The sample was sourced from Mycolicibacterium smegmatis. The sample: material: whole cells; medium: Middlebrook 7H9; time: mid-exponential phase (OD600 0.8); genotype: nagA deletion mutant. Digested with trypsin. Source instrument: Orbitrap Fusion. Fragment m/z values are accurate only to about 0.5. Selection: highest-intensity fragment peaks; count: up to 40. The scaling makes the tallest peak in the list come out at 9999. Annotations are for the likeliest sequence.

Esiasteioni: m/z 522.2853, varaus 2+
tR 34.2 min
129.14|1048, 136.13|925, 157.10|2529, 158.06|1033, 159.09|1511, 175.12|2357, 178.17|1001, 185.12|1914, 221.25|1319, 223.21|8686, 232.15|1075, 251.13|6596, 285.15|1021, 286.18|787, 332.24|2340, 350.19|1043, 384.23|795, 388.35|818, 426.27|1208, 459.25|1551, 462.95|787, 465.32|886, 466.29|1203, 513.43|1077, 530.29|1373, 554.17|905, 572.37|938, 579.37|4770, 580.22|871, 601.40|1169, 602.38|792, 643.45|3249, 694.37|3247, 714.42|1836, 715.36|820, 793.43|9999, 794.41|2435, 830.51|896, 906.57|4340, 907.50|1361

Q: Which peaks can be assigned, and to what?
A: y1 +R (175.12), y2 +G (232.15), y4 +YA (466.29), y5 +I (579.37), y6 +D (694.37), y7 +V (793.43), y8 +L (906.57), b2 +HL (251.13), b3 +V (350.19), b4 +D (465.32), y1-H2O (157.10), y3-H2O (285.15), y7-H2O^2+ (388.35), b3-H2O (332.24), a2 (223.21), prec-H2O^2+ (513.43), imm(Y) (136.13), y5 13C (580.22), y8 13C (907.50)

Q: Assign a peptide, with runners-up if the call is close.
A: HLVDIYAGR - 0.99

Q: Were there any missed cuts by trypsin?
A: Missed sites: 0.

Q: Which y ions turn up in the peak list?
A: y1, y2, y4, y5, y6, y7 and y8.